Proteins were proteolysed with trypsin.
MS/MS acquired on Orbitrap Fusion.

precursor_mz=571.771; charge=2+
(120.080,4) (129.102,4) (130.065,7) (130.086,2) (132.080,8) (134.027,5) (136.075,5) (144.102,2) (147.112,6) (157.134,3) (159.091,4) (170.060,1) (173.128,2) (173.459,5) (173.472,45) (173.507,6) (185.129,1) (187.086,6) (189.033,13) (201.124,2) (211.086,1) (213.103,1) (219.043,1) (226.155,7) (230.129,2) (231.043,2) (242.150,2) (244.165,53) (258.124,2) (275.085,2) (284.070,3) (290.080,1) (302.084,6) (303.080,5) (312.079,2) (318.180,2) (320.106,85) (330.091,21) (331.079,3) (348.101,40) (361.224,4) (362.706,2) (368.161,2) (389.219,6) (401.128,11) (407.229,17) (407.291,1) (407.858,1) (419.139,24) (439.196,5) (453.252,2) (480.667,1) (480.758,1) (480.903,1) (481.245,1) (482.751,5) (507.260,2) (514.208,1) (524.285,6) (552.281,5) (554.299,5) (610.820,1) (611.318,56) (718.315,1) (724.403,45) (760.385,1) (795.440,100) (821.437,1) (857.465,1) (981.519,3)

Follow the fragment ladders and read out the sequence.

Precursor at m/z 571.771 and 2+, hence neutral mass 1141.527 Da.

Beginning at water plus a proton (19.018), read the y ions from the C-terminus:
y1 147.112: +128.094 = K
y2 244.165: +97.053 = P
y3 407.229: +163.064 = Y
y4 554.299: +147.070 = F
y5 611.318: +57.019 = G
y6 724.403: +113.085 = L/I
y7 795.440: +71.037 = A
y8 981.519: +186.079 = W
From the last y ion to the intact peptide (MH+): 161.02 = C(+58.01)

We read the b series from the N-terminus, starting from a proton (1.007):
b2 348.101: +347.094 = a gap that fits C(+58.01) + W (order open)
b3 419.139: +71.038 = A

Assigned peptide C(cm)WALGFYPK, theoretical mass 1141.527 Da. The ladders do not distinguish L from I.

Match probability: 99%
Fragment annotation:
795.440  y7
320.106  a2
611.318  y5
244.165  y2
724.403  y6
348.101  b2
419.139  b3
330.091  b2-H2O
407.229  y3
401.128  b3-H2O
226.155  y2-H2O
389.219  y3-H2O
147.112  y1
134.027  a1
482.751  y8-NH3^2+
554.299  y4
136.075  Y immonium
129.102  y1-H2O
159.091  W immonium
120.080  F immonium
157.134  int(AL-CO)
981.519  y8
318.180  int(LGF)
130.086  y1-NH3
368.161  int(GFY)
258.124  int(WA)
242.150  int(ALG)
362.706  y6^2+
230.129  int(WA-CO)
481.245  int(LGFY)
185.129  int(AL)
514.208  b4-H2O